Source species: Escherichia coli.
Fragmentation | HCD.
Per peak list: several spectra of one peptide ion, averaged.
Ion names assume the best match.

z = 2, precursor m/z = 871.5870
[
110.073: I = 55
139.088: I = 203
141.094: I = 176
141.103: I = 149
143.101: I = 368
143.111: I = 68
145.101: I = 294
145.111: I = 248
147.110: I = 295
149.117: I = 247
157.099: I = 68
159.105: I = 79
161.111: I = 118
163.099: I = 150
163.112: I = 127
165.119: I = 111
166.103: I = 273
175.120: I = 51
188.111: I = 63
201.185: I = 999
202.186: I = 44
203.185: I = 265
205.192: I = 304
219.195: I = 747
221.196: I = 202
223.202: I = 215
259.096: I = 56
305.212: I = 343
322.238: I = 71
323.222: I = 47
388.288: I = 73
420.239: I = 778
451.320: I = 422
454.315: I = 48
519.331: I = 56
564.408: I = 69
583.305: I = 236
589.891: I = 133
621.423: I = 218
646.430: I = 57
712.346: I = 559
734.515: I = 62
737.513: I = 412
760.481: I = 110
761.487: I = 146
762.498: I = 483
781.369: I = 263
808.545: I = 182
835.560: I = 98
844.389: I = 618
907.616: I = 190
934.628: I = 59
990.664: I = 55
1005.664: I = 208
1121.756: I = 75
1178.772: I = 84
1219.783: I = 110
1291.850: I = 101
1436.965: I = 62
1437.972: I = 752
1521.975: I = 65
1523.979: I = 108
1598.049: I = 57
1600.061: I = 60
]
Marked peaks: {"y1": 451.320, "y2": 564.408, "y3": 621.423, "y4": 734.515, "y5": 835.560, "y6": 934.628, "y7": 1005.664, "b1": 737.513, "b2": 808.545, "b3": 907.616, "b5": 1121.756, "b6": 1178.772, "b6^2": 589.891, "b7": 1291.850, "b7^2": 646.430, "b4-18": 990.664, "intact tag": 305.212}
Candidates:
- [iTRAQ8plex]-K[iTRAQ8plex]AVTLGLK[iTRAQ8plex]	99%
PTMs: an iTRAQ 8-plex tag on the N-terminus, an iTRAQ 8-plex tag on K1 and an iTRAQ 8-plex tag on K8 | Calculated mass: 1741.1594 Da | Share of listed intensity explained: 21% | Cleavages seen: 7 of 7 | Taxon: Escherichia coli | Order not shown by the fragments: none